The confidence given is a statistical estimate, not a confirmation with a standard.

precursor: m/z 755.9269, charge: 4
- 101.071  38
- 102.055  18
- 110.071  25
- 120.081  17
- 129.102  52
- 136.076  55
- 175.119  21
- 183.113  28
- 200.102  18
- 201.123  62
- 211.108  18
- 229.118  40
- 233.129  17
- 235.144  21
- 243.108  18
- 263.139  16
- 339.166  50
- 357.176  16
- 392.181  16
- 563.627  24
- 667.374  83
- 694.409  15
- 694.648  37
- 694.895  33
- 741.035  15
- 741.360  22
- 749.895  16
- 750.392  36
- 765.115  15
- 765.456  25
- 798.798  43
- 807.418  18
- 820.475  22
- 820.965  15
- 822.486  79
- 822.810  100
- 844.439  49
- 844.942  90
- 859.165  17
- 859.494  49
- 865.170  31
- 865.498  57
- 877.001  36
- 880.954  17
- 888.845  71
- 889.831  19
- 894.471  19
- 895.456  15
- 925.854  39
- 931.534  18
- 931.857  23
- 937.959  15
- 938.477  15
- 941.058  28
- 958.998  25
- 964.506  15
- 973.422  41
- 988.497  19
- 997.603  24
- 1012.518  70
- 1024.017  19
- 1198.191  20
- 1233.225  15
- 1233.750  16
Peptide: EVQAQATAEVLKLEQEGKAQALLIQRR
Reliability: 90%
PTMs: none
Share of listed intensity explained: 40%
Bond coverage: 12 of 26
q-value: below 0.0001
Measured neutral mass: 3019.678 Da
Stretches of unproven order: E1-V2, A8-V10, E14-A19, Q20-R26
What each peak is:
- 101.071  38 [Imm-Q]
- 102.055  18 [a1]
- 110.071  25 [?]
- 120.081  17 [?]
- 129.102  52 [?]
- 136.076  55 [?]
- 175.119  21 [y1]
- 183.113  28 [?]
- 200.102  18 [?]
- 201.123  62 [a2]
- 211.108  18 [b2-H2O]
- 229.118  40 [b2]
- 233.129  17 [?]
- 235.144  21 [?]
- 243.108  18 [?]
- 263.139  16 [?]
- 339.166  50 [b3-H2O]
- 357.176  16 [b3]
- 392.181  16 [?]
- 563.627  24 [?]
- 667.374  83 [?]
- 694.409  15 [?]
- 694.648  37 [?]
- 694.895  33 [?]
- 741.035  15 [?]
- 741.360  22 [?]
- 749.895  16 [?]
- 750.392  36 [?]
- 765.115  15 [y20 3+]
- 765.456  25 [y20 3+ isotope]
- 798.798  43 [y21 3+]
- 807.418  18 [?]
- 820.475  22 [y14 2+]
- 820.965  15 [?]
- 822.486  79 [y22 3+]
- 822.810  100 [?]
- 844.439  49 [?]
- 844.942  90 [?]
- 859.165  17 [?]
- 859.494  49 [?]
- 865.170  31 [y23 3+]
- 865.498  57 [y23 3+ isotope]
- 877.001  36 [y15 2+]
- 880.954  17 [?]
- 888.845  71 [y24 3+]
- 889.831  19 [?]
- 894.471  19 [?]
- 895.456  15 [?]
- 925.854  39 [?]
- 931.534  18 [y25 3+]
- 931.857  23 [?]
- 937.959  15 [?]
- 938.477  15 [?]
- 941.058  28 [y16 2+]
- 958.998  25 [?]
- 964.506  15 [?]
- 973.422  41 [?]
- 988.497  19 [?]
- 997.603  24 [y17 2+]
- 1012.518  70 [b19 2+]
- 1024.017  19 [?]
- 1198.191  20 [?]
- 1233.225  15 [y22 2+]
- 1233.750  16 [?]

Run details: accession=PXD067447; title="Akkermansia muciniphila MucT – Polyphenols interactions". The sample derives from Akkermansia muciniphila ATCC BAA-835. Recorded for this sample: strain: MucT (ATCC BAA-835); material: cells; medium: basal medium; treatment: vehicle control; time: 21 h. The peptides come from proteins digested with trypsin. Setup: Orbitrap Exploris 480, HCD.